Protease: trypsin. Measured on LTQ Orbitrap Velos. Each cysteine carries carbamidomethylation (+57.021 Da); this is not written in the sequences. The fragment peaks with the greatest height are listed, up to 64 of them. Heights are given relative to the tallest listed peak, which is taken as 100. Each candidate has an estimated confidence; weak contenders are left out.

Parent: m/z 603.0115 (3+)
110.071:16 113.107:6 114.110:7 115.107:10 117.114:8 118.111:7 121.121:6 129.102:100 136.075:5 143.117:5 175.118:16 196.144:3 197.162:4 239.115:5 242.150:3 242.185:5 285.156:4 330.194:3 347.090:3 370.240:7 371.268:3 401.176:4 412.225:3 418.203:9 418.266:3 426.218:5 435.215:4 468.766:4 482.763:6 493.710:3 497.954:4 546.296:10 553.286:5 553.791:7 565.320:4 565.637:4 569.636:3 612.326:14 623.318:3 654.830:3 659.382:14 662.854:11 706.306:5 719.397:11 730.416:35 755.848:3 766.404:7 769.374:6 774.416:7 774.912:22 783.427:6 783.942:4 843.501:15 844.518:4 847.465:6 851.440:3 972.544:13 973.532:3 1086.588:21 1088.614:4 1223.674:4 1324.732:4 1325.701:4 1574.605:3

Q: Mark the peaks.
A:
- 730.416: y6
- 774.912: y13-NH3 2+
- 1086.588: y9
- 110.071: immonium H
- 175.118: y1
- 843.501: y7
- 612.326: y10 2+
- 659.382: y5
- 972.544: y8
- 662.854: y11 2+
- 719.397: y12 2+
- 546.296: y4
- 418.203: y3
- 370.240: b3
- 774.416: y13-H2O 2+
- 783.427: y13 2+
- 847.465: y14 2+
- 482.763: b8 2+
- 239.115: internal TH
- 242.185: b2
- 401.176: y3-NH3
- 330.194: y5 2+
- 242.150: internal QL

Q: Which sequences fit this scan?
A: IKQLTHNEIALKNER, 99%